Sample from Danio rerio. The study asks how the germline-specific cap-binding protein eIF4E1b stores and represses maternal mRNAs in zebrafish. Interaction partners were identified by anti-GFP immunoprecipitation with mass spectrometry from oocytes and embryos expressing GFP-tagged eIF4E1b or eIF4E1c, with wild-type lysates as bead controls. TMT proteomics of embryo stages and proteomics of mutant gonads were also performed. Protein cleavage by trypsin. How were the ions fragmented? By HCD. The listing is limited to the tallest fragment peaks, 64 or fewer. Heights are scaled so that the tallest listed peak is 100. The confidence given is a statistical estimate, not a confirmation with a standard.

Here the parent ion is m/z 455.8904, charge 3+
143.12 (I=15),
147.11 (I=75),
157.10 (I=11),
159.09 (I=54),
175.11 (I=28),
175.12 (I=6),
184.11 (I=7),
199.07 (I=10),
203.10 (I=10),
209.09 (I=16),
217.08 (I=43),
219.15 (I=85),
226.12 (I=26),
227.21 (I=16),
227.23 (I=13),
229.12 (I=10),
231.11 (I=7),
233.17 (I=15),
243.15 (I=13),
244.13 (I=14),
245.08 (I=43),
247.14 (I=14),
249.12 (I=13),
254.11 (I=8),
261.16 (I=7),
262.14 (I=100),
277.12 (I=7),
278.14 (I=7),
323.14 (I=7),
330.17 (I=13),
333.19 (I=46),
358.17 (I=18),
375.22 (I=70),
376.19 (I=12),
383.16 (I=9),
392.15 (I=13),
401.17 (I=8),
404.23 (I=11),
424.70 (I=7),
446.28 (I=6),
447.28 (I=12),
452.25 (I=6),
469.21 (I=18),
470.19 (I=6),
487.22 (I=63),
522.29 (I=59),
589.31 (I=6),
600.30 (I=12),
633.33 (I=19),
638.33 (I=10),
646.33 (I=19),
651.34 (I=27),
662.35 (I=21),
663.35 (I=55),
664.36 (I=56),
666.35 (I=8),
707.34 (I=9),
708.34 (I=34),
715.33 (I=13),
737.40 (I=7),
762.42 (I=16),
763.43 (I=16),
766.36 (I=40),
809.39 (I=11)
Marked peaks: y1 at 147.11 | DE-CO internal at 217.08 | b2-NH3 at 226.12 | LD internal at 229.12 | FL-CO internal at 233.17 | b2 at 243.15 | y2-H2O at 244.13 | DE internal at 245.08 | EF-CO internal at 249.12 | FL internal at 261.16 | y2 at 262.14 | EF internal at 277.12 | b3 at 358.17 | y3 at 375.22 | FLD internal at 376.19 | DEF internal at 392.15 | b4-H2O at 469.21 | b4-NH3 at 470.19 | b4 at 487.22 | y4 at 522.29 | b5 at 600.30 | y5-H2O at 633.33 | y5 at 651.34 | b6 at 715.33 | y6 at 766.36
Candidate: NKDELDEFLDK, 99%
PTMs: none; Monoisotopic mass: 1364.6460 Da; Precursor error: +2.5 ppm; Explained intensity: 51%; Cleavages seen: 9 of 10; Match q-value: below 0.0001; From protein: Ribosome biogenesis protein bop1 (bop1, A0JMQ0); Residues: 195-205; Species: Danio rerio; Stretches of unproven order: N1-K2